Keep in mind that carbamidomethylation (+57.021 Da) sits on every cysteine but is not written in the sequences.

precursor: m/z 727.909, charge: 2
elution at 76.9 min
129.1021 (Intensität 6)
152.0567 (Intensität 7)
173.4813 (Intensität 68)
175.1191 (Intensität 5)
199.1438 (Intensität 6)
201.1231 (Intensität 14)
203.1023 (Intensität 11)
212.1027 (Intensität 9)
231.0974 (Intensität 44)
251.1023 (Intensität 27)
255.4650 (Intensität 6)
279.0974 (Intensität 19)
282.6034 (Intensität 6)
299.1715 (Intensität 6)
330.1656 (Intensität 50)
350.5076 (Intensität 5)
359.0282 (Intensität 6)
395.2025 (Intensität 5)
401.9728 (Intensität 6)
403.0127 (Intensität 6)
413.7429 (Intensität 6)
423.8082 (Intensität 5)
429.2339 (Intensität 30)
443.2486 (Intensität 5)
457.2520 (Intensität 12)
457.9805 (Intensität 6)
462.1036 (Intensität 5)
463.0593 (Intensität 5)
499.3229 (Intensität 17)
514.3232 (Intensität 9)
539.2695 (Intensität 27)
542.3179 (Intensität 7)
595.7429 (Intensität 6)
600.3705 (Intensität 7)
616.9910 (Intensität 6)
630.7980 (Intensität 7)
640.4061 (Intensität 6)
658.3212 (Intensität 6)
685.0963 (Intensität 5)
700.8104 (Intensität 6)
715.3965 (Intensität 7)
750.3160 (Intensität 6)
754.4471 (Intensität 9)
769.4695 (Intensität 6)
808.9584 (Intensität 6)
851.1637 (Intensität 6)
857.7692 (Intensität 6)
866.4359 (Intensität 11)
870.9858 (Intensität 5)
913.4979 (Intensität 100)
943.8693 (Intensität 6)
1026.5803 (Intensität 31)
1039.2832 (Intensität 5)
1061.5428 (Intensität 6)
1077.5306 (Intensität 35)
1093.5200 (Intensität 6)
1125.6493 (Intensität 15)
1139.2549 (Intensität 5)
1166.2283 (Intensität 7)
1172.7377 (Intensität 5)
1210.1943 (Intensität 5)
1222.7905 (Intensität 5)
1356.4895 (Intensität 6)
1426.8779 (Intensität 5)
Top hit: TEVVLPTDTPIAAK
Reliability: 0.99
Other contenders: none in contention
PTMs: none
Formula: C65H111N15O22
Calculated monoisotopic mass: 1453.8028 Da
Matched intensity: 46%
Bond coverage: 7 of 13
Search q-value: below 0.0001
Protein: CBM20 domain-containing protein (CHLRE_09g394621v5, A0A2K3DEH1)
Species: Chlamydomonas reinhardtii
Interpreted peaks:
129.1021 (Intensität 6) = y1-H2O
152.0567 (Intensität 7) = ?
173.4813 (Intensität 68) = ?
175.1191 (Intensität 5) = ?
199.1438 (Intensität 6) = int(VV)
201.1231 (Intensität 14) = y2-NH3
203.1023 (Intensität 11) = a2
212.1027 (Intensität 9) = ?
231.0974 (Intensität 44) = b2
251.1023 (Intensität 27) = ?
255.4650 (Intensität 6) = ?
279.0974 (Intensität 19) = ?
282.6034 (Intensität 6) = ?
299.1715 (Intensität 6) = ?
330.1656 (Intensität 50) = b3
350.5076 (Intensität 5) = ?
359.0282 (Intensität 6) = ?
395.2025 (Intensität 5) = ?
401.9728 (Intensität 6) = ?
403.0127 (Intensität 6) = ?
413.7429 (Intensität 6) = ?
423.8082 (Intensität 5) = ?
429.2339 (Intensität 30) = b4
443.2486 (Intensität 5) = ?
457.2520 (Intensität 12) = y9²⁺
457.9805 (Intensität 6) = ?
462.1036 (Intensität 5) = ?
463.0593 (Intensität 5) = ?
499.3229 (Intensität 17) = y5
514.3232 (Intensität 9) = a5
539.2695 (Intensität 27) = ?
542.3179 (Intensität 7) = b5
595.7429 (Intensität 6) = ?
600.3705 (Intensität 7) = y6
616.9910 (Intensität 6) = ?
630.7980 (Intensität 7) = ?
640.4061 (Intensität 6) = ?
658.3212 (Intensität 6) = ?
685.0963 (Intensität 5) = ?
700.8104 (Intensität 6) = ?
715.3965 (Intensität 7) = y7
750.3160 (Intensität 6) = ?
754.4471 (Intensität 9) = ?
769.4695 (Intensität 6) = ?
808.9584 (Intensität 6) = ?
851.1637 (Intensität 6) = ?
857.7692 (Intensität 6) = ?
866.4359 (Intensität 11) = ?
870.9858 (Intensität 5) = ?
913.4979 (Intensität 100) = y9
943.8693 (Intensität 6) = ?
1026.5803 (Intensität 31) = y10
1039.2832 (Intensität 5) = ?
1061.5428 (Intensität 6) = ?
1077.5306 (Intensität 35) = ?
1093.5200 (Intensität 6) = ?
1125.6493 (Intensität 15) = y11
1139.2549 (Intensität 5) = ?
1166.2283 (Intensität 7) = ?
1172.7377 (Intensität 5) = ?
1210.1943 (Intensität 5) = ?
1222.7905 (Intensität 5) = ?
1356.4895 (Intensität 6) = ?
1426.8779 (Intensität 5) = ?

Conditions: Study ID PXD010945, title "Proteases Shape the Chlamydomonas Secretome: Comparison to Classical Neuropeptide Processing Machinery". Sampled organism(s): Chlamydomonas reinhardtii. The sample: material: soluble secretome of mating gametes; extract: SDS-PAGE gel slice, tryptic digest. Peptides were produced with trypsin as the protease. Fragmentation was carried out by HCD, with Orbitrap Fusion as the instrument.